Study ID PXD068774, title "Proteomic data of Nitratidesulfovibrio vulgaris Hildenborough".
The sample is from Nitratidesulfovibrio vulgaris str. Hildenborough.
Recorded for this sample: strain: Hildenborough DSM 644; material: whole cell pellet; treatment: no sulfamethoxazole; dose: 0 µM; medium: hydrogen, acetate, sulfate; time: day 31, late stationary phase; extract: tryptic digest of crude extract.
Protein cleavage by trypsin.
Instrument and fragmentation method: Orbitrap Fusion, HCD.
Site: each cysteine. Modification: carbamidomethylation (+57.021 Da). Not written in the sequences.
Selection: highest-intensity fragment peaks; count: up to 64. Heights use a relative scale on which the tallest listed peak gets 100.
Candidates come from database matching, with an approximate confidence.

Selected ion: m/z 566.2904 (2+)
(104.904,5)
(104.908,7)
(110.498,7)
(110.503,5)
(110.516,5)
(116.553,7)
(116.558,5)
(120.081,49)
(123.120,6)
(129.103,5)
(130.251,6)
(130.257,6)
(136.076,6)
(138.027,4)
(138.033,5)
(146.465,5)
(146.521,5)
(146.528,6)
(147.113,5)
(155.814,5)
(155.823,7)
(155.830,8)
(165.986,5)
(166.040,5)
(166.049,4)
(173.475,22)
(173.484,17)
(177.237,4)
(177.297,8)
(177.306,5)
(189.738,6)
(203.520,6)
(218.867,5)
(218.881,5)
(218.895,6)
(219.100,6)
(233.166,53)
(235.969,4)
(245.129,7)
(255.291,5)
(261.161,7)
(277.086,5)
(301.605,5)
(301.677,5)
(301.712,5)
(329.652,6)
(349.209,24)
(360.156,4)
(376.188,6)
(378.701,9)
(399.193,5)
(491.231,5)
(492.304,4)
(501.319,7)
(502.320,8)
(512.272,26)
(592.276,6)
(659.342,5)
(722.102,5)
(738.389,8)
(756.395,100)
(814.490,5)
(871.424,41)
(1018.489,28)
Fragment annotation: 756.395 y6, 233.166 a2, 120.081 imm. F, 871.424 y7, 1018.489 y8, 512.272 y4, 349.209 y3, 378.701 y6++, 738.389 y6-H2O, 261.161 b2, 245.129 internal PF, 136.076 imm. Y, 376.188 b3, 659.342 y5, 147.113 y1, 129.103 y1-H2O, 360.156 internal FDP
Proposed sequence: IFDPFYTTK 99%
Molecular formula: C56H78N10O15 | Backbone bonds with an ion: 7 of 8 | Neutral mass: 1130.566 Da | Order not shown by the fragments: none